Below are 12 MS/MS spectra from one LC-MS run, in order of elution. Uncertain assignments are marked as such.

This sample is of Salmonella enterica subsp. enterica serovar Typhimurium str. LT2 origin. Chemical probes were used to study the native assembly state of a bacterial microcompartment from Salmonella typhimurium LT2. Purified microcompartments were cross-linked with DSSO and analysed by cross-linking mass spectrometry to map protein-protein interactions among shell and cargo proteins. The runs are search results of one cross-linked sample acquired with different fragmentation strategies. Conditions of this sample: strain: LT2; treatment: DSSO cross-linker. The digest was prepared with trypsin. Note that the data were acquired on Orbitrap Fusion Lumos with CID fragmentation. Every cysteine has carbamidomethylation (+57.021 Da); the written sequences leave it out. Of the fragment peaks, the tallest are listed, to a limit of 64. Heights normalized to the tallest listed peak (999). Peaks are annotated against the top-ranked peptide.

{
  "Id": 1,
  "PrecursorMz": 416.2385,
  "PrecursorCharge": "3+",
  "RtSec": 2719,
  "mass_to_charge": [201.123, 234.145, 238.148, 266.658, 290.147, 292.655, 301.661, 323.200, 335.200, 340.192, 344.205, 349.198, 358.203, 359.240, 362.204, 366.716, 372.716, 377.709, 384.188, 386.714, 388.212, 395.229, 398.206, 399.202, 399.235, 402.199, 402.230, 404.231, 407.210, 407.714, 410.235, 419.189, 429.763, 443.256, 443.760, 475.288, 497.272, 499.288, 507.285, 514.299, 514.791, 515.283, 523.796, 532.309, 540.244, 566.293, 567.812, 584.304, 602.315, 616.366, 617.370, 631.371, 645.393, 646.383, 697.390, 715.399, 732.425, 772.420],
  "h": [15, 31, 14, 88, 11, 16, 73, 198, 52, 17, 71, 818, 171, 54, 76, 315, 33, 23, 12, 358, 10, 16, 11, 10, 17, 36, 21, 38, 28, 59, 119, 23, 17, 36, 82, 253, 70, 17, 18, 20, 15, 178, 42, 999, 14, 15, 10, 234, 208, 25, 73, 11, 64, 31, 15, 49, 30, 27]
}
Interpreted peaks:
mz,ion
234.15,y2
362.20,y3
475.29,y4
238.15,y4²⁺
532.31,y5
266.66,y5²⁺
645.39,y6
323.20,y6²⁺
732.43,y7
366.72,y7²⁺
523.80,y11²⁺
201.12,b2
402.20,b5
515.28,b6
602.32,b7
715.40,b8
772.42,b9
514.30,y5-H2O
358.20,y7-NH3²⁺
443.26,y9-NH3²⁺
514.79,y11-H2O²⁺
384.19,b5-H2O
497.27,b6-H2O
584.30,b7-H2O
697.39,b8-H2O
410.24,precursor-H2O³⁺
Best match: LSGSGISIGIQSK (firm, 99%)
Molecular formula: C53H95N15O19 | Bonds covered: 8 of 12

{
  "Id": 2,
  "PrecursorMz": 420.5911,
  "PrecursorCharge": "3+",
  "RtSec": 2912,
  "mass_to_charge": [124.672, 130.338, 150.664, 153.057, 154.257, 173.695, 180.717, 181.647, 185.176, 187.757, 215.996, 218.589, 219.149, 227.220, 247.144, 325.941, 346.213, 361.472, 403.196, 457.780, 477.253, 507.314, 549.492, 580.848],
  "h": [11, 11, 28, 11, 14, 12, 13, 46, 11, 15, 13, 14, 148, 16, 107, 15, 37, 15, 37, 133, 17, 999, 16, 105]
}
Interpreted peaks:
mz,ion
457.78,y8²⁺
507.31,y9²⁺
580.85,y10²⁺
247.14,b2
346.21,b3
219.15,a2
Best match: VFVTNALRALR (good, 90%)
Molecular formula: C57H98N18O14 | Bonds covered: 3 of 10

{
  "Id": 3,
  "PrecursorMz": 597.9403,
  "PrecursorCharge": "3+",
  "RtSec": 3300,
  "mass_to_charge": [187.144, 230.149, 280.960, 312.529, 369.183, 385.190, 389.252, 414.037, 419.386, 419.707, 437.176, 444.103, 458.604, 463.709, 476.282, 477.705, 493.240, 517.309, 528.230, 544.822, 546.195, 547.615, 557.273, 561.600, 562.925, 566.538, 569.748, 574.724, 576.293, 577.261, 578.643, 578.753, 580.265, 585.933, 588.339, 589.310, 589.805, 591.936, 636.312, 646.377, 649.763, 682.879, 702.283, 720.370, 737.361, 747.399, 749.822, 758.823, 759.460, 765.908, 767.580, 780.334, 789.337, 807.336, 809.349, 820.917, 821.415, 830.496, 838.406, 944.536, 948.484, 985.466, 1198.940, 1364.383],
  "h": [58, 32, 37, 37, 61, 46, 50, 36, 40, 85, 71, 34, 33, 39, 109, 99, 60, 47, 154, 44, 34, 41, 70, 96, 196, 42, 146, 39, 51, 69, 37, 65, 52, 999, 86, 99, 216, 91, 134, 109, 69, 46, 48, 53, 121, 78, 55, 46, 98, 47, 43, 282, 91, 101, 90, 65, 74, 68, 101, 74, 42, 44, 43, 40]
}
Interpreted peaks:
mz,ion
389.25,y3
476.28,y4
636.31,y5
737.36,y6
369.18,y6²⁺
838.41,y7
419.71,y7²⁺
985.47,y8
493.24,y8²⁺
557.27,y9²⁺
789.34,y13²⁺
807.34,b7
780.33,y13-H2O²⁺
187.14,a2
591.94,precursor-H2O³⁺
Best match: TLGEM[+15.9949]MQFTTCSITR (tentative, 55%) or TLGEMM[+15.9949]QFTTCSITR (tentative, 40%)

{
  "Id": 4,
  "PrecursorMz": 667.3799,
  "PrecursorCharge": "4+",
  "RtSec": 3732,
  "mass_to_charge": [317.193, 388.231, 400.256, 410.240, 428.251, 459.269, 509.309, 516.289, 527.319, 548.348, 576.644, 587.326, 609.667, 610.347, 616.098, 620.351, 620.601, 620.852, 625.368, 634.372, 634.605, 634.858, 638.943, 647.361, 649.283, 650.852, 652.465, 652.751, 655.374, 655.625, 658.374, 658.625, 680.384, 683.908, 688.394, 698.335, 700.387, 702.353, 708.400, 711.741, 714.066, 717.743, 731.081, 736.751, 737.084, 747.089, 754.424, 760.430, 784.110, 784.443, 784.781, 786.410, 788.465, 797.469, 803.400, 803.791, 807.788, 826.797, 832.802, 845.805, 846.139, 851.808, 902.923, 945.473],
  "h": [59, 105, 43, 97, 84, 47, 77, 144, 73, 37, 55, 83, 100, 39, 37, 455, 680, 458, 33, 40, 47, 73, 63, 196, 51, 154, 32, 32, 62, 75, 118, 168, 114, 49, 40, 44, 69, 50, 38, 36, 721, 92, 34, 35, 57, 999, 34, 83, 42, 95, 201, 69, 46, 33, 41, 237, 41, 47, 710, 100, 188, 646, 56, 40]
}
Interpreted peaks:
mz,ion
317.19,y3
388.23,y4
459.27,y5
516.29,y6
587.33,y7
702.35,y8
803.40,y9
945.47,y11
650.85,y15²⁺
700.39,y16²⁺
786.41,y18²⁺
576.64,y19³⁺
609.67,y20³⁺
647.36,y21³⁺
680.38,y22³⁺
714.07,y23³⁺
747.09,y24³⁺
784.78,y25³⁺
803.79,y26³⁺
832.80,y27³⁺
851.81,y28³⁺
428.25,b5
527.32,b6
548.35,b11²⁺
634.37,b13²⁺
683.91,b14²⁺
797.47,b17²⁺
717.74,b23³⁺
736.75,b24³⁺
760.43,b25³⁺
784.11,b26³⁺
807.79,b27³⁺
410.24,b5-H2O
509.31,b6-H2O
625.37,b13-H2O²⁺
788.47,b17-H2O²⁺
400.26,a5
737.08,b24³⁺ 13C
784.44,b26³⁺ 13C
Best match: IGSGLVTVIVRGDVGAVKAATDAGAAAAR (firm, 99%)
Molecular formula: C114H200N36O37 | Bonds covered: 23 of 28

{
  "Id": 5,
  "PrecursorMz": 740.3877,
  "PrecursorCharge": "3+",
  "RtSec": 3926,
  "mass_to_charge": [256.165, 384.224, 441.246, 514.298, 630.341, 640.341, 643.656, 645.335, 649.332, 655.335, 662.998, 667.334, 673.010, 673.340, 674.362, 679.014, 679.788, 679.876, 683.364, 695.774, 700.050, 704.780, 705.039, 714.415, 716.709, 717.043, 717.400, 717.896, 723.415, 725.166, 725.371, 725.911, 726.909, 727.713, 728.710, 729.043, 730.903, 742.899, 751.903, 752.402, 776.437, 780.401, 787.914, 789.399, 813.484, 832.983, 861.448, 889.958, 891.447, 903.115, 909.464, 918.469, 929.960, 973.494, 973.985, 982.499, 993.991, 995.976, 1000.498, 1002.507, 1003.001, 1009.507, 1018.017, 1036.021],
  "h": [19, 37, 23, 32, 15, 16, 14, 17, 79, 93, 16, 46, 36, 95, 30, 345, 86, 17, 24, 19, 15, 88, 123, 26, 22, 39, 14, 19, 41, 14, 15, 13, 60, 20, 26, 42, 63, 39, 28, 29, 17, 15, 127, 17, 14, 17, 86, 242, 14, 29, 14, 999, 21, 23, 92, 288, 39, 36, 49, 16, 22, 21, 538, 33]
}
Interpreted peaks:
mz,ion
630.34,y11²⁺
679.88,y12²⁺
787.91,y14²⁺
861.45,y15²⁺
889.96,y16²⁺
918.47,y17²⁺
982.50,y18²⁺
655.34,y18³⁺
1018.02,y19²⁺
679.01,y19³⁺
716.71,y20³⁺
256.17,b3
384.22,b4
441.25,b5
645.34,b7
909.46,y17-H2O²⁺
973.49,y18-H2O²⁺
973.99,y18-NH3²⁺
1009.51,y19-NH3²⁺
717.04,y20³⁺ 13C
Best match: ALAQGGFTDVAQDMLNIQKAK (good, 90%)
Molecular formula: C96H159N27O31S | Bonds covered: 9 of 20

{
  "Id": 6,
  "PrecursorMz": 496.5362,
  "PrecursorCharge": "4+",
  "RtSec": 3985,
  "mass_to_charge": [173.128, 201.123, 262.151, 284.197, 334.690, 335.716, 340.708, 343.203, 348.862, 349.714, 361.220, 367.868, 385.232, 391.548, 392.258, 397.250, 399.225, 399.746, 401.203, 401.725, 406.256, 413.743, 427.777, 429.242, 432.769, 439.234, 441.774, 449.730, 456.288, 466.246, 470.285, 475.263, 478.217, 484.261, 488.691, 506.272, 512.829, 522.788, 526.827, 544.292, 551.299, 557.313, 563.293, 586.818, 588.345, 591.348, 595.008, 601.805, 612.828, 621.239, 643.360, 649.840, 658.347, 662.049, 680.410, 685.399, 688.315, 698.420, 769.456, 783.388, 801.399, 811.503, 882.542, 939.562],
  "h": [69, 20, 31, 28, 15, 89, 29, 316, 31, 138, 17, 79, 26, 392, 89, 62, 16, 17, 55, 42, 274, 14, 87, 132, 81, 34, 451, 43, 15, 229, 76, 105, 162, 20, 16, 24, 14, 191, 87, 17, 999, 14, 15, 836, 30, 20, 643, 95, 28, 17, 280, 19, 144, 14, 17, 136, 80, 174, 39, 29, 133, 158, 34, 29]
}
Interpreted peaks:
mz,ion
401.73,y7²⁺
466.25,y8²⁺
522.79,y9²⁺
348.86,y9³⁺
551.30,y10²⁺
367.87,y10³⁺
586.82,y11²⁺
391.55,y11³⁺
643.36,y12²⁺
429.24,y12³⁺
557.31,y15³⁺
595.01,y16³⁺
201.12,b2
698.42,b6
349.71,b6²⁺
811.50,b7
406.26,b7²⁺
882.54,b8
441.77,b8²⁺
939.56,b9
470.29,b9²⁺
526.83,b10²⁺
591.35,b11²⁺
680.41,b6-H2O
340.71,b6-H2O²⁺
397.25,b7-H2O²⁺
432.77,b8-H2O²⁺
173.13,a2
284.20,VIA internal
Best match: SILREVIAGIEEEGIKAR (good, 90%)
Molecular formula: C86H151N25O28 | Bonds covered: 8 of 17

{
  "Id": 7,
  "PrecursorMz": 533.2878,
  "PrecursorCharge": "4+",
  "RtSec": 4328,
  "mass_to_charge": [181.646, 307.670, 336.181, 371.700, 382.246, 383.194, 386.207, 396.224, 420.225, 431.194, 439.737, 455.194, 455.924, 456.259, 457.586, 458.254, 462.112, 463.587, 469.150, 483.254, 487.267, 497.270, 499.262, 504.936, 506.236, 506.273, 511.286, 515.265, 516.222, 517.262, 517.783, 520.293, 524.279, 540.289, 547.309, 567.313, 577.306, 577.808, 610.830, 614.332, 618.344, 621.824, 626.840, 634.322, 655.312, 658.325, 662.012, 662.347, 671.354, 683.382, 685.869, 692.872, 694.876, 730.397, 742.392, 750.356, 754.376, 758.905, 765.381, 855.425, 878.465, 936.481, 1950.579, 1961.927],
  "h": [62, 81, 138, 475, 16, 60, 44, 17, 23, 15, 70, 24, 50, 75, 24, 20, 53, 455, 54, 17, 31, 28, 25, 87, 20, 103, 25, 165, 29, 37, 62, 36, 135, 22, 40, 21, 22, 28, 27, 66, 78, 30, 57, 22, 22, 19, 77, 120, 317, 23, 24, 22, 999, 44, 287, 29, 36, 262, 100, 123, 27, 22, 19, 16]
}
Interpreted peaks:
mz,ion
547.31,y5
618.34,y6
765.38,y7
383.19,y7²⁺
878.47,y8
439.74,y8²⁺
517.78,y10²⁺
567.31,y11²⁺
610.83,y12²⁺
694.88,y14²⁺
730.40,y15²⁺
758.91,y16²⁺
515.27,b5
614.33,b6
671.35,b7
742.39,b8
685.87,y14-H2O²⁺
487.27,a5
511.29,PASVGV internal
Best match: ACGIIVGAPASVGVLM[+15.9949]ADTALK (firm, 99%)
Molecular formula: C92H160N24O29S2 | Bonds covered: 11 of 21

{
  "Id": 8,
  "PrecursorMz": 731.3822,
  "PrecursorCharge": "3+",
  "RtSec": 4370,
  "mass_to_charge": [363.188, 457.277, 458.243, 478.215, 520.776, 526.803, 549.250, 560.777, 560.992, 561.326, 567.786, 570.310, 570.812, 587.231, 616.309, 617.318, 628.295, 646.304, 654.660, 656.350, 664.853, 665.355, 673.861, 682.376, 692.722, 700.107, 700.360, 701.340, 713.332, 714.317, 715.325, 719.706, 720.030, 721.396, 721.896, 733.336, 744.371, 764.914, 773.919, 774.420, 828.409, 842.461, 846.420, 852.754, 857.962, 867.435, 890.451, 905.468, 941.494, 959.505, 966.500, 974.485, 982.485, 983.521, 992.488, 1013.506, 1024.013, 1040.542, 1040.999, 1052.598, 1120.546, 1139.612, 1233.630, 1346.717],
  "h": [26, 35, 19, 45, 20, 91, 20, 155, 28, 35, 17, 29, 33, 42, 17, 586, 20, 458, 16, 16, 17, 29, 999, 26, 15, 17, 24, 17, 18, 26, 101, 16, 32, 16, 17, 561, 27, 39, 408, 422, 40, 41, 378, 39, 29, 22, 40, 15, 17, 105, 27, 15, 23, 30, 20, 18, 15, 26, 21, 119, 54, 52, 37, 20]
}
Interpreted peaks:
mz,ion
363.19,y3
478.22,y4
549.25,y5
646.30,y6
733.34,y7
846.42,y8
959.51,y9
616.31,b5
744.37,b6
992.49,b8
1120.55,b10
1233.63,b11
1346.72,b12
628.30,y6-H2O
715.33,y7-H2O
828.41,y8-H2O
941.49,y9-H2O
665.36,y13-H2O²⁺
974.49,b8-H2O
Best match: LVQQM[+15.9949]QTFGALLLSPADTDK (firm, 99%)
Molecular formula: C96H158N24O32S | Bonds covered: 11 of 19

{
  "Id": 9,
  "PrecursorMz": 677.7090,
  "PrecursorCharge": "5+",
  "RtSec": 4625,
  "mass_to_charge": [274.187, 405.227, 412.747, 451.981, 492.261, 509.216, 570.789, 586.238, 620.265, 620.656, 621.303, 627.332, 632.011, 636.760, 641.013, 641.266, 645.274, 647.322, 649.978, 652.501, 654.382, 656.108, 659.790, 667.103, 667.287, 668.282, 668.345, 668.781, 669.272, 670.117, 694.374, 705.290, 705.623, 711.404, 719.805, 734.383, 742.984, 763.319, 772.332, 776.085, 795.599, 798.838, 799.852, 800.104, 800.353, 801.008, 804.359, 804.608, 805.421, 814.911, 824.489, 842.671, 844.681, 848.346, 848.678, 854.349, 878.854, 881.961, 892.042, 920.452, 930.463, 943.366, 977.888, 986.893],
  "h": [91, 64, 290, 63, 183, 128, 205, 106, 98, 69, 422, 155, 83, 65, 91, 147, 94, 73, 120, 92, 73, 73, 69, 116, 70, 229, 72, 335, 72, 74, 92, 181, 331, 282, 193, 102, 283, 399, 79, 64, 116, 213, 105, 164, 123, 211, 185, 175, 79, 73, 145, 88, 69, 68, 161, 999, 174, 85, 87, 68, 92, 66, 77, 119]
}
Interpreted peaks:
mz,ion
645.27,y5
719.81,y12²⁺
763.32,y13²⁺
509.22,y13³⁺
798.84,y14²⁺
878.85,y15²⁺
586.24,y15³⁺
943.37,y16²⁺
705.29,y18³⁺
742.98,y19³⁺
801.01,y21³⁺
854.35,y22³⁺
892.04,y23³⁺
711.40,b7
824.49,b8
667.29,y11-H2O²⁺
694.37,b7-NH3
705.62,y18³⁺ 13C
Best match: AVLAENLICSSLDLECASSNDQTFTHSDMR (good, 90%)
Molecular formula: C138H222N40O53S3 | Bonds covered: 11 of 29

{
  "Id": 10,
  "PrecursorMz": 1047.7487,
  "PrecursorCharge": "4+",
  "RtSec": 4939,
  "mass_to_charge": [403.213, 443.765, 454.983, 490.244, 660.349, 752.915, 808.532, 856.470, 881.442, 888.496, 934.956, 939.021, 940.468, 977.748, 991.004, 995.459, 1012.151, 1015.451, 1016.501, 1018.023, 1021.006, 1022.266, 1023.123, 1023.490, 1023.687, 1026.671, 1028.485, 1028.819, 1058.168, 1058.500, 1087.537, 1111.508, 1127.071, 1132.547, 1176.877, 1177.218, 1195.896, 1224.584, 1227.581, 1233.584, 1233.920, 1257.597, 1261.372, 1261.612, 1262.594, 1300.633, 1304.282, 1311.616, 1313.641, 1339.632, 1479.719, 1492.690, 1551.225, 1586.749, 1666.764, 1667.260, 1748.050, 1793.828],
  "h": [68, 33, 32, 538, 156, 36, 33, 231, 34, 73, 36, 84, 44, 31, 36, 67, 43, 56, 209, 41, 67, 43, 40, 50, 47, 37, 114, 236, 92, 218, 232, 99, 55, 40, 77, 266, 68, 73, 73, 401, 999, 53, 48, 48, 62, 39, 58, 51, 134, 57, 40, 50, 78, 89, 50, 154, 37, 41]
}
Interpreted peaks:
mz,ion
403.21,y3
490.24,y4
660.35,y6
856.47,y8
1016.50,y9
1087.54,y10
940.47,b9
752.92,b14²⁺
888.50,b17²⁺
939.02,b18²⁺
1127.07,b21²⁺
1313.64,b24²⁺
1551.23,b28²⁺
1586.75,b29²⁺
1666.76,b30²⁺
1492.69,b27-H2O²⁺
1667.26,b30²⁺ 13C
Best match: AVNFHQAATPQLLLSALTCSECNVCESVACPVGISPMR (good, 90%)
Molecular formula: C176H287N51O57S5 | Bonds covered: 12 of 37

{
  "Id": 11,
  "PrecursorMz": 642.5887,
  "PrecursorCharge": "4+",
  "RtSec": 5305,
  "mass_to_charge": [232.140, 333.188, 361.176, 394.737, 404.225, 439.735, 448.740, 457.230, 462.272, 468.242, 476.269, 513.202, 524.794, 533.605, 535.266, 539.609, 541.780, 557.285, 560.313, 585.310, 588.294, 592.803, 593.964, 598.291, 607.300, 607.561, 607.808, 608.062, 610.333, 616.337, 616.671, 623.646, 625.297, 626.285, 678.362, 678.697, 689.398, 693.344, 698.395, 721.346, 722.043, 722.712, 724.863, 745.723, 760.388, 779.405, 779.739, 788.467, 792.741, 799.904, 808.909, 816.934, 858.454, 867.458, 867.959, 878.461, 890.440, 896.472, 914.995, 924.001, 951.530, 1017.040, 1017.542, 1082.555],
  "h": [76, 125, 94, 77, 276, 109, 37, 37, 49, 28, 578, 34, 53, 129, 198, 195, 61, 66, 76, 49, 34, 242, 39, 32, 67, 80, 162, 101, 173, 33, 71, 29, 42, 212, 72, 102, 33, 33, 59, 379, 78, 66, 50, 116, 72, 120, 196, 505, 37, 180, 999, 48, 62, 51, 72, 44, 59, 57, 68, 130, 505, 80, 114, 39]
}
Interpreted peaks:
mz,ion
232.14,y2
333.19,y3
404.23,y4
535.27,y5
721.35,y6
361.18,y6²⁺
468.24,y8²⁺
724.86,y13²⁺
808.91,y15²⁺
890.44,y16²⁺
689.40,b6
788.47,b7
394.74,b7²⁺
951.53,b8
476.27,b8²⁺
524.79,b9²⁺
560.31,b10²⁺
760.39,b14²⁺
816.93,b15²⁺
867.46,b16²⁺
924.00,b17²⁺
1017.04,b18²⁺
1082.56,b19²⁺
799.90,y15-H2O²⁺
858.45,b16-H2O²⁺
915.00,b17-H2O²⁺
457.23,DEVL internal
867.96,b16²⁺ 13C
1017.54,b18²⁺ 13C
Best match: LHILPDVYPAGDEVLTIWMATGR (firm, 99%)
Molecular formula: C118H183N29O33S | Bonds covered: 13 of 22

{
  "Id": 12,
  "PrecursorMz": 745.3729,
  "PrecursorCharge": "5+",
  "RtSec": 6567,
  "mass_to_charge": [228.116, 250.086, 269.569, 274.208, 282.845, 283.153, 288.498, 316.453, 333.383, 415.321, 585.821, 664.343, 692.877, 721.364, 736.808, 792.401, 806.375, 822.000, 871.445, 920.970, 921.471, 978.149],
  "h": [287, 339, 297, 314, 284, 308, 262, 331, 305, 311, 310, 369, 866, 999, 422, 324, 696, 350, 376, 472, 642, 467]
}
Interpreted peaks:
mz,ion
664.34,y6
721.36,y7
792.40,y8
806.38,y15²⁺
692.88,b13²⁺
871.45,b17²⁺
920.97,b18²⁺
921.47,b18²⁺ 13C
Best match: LTGDYLHTSAIIVGDGQVLSAVNDVNDYAGPATGYR (tentative, 60%)